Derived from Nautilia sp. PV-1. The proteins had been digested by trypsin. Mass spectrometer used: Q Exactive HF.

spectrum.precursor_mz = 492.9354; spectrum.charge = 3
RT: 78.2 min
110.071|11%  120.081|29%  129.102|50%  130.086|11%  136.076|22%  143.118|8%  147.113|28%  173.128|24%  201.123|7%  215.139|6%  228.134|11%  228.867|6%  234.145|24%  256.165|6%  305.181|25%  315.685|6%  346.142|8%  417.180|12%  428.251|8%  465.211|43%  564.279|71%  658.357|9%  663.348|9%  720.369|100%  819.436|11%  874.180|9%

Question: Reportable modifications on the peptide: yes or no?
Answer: Yes, the peptide has carbamidomethylation on C11.

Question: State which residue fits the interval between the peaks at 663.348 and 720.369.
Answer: The step is 57.021; glycine (G) has residue mass 57.021 and matches it.

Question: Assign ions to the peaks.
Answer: y1 +K 147.113, y2 +S 234.145, y3 +A 305.181, y4 +C[Carbamidomethyl] 465.211, y5 +V 564.279, y6 +V 663.348, y7 +G 720.369, y8 +V 819.436, b6 658.357, y1-18 129.102, y1-17 130.086, AVG internal 228.134, VGV internal 256.165, DMV internal 346.142, DMVA internal 417.180

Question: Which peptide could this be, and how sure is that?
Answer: IKDMVAVGVVC[Carbamidomethyl]ASK (prob. 99%)

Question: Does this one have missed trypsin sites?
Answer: After K2; 1 in total.

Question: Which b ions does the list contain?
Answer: b6.

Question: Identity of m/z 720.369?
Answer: The annotation at m/z 720.369 is y7, which stands for the last 7 residues (GVVCASK), charge 1+.